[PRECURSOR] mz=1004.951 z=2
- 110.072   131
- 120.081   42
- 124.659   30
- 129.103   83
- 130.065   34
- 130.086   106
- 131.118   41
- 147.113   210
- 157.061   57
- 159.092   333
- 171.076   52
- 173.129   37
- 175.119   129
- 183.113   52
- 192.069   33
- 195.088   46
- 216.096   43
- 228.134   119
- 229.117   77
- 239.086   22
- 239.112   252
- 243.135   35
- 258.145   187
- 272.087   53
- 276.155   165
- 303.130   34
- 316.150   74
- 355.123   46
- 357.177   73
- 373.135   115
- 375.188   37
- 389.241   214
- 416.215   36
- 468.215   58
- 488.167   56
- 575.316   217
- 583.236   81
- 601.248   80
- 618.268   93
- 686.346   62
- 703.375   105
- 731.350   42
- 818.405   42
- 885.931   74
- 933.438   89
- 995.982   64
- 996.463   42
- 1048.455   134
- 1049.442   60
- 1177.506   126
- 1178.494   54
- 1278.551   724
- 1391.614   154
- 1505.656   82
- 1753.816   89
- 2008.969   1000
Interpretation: LN[Deamidated]SSTNLTEDDDQWLEK, almost certain
Modified residues: deamidation on N2 | Molecular formula: C84H129N21O36 | Share of listed intensity explained: 56% | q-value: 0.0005 | Species: Bacillus subtilis | Precursor neutral mass: 2007.887 Da | Order not shown by the fragments: L1-N2, S4-T5
Fragment annotation: 147.11 (y1); 276.16 (y2); 389.24 (y3); 575.32 (y4); 703.38 (y5); 818.41 (y6); 933.44 (y7); 1048.46 (y8); 1177.51 (y9); 1278.55 (y10); 1391.61 (y11); 1505.66 (y12); 229.12 (b2); 316.15 (b3); 618.27 (b6); 731.35 (b7); 129.10 (y1-H2O); 130.09 (y1-NH3); 258.15 (y2-H2O); 686.35 (y5-NH3); 601.25 (b6-NH3); 216.10 (int(TN)); 228.13 (int(NL)); 243.14 (int(LE)); 303.13 (int(STN)); 416.22 (int(STNL)); 159.09 (immonium W)

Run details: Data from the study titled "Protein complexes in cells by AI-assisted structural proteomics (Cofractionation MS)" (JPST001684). Sample organism: Bacillus subtilis subsp. subtilis str. 168. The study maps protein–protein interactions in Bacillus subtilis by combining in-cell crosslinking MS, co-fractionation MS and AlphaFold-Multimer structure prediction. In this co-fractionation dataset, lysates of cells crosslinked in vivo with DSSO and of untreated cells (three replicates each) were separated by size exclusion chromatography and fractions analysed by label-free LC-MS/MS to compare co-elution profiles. Sample details: strain: 168. Protease: trypsin. The mass spectrometer used for acquisition was Q Exactive.